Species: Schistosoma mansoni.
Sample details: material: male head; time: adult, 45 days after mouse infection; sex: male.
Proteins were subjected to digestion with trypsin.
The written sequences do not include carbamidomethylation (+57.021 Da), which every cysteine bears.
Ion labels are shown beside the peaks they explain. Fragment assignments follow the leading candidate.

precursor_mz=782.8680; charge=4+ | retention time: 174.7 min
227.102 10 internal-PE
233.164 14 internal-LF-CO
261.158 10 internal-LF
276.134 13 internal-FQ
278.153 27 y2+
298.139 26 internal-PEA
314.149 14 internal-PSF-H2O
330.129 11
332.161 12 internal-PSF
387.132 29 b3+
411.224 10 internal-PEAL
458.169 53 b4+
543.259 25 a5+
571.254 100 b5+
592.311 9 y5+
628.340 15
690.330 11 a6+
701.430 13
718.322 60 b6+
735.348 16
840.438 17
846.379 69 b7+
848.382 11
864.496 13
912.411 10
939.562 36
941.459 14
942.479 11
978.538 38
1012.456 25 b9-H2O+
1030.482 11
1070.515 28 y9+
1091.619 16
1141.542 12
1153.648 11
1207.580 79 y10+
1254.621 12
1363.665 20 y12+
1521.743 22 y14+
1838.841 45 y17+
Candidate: CPEALFQPSFLGMESAGVHETTFNSIMK, almost certain, 99%
Modified residues: only the fixed ones; Molecular formula: C138H210N34O43S3; Precursor error: -0.8 ppm; Share of listed intensity explained: 73%; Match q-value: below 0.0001; Source protein: Actin-2 (P53471); Position in protein: 258-285; Species: Schistosoma mansoni; Order not shown by the fragments: C1-E3, P8-L11, G12-E14, S15-A16, G17-V18, E20-F23, N24-I26, M27-K28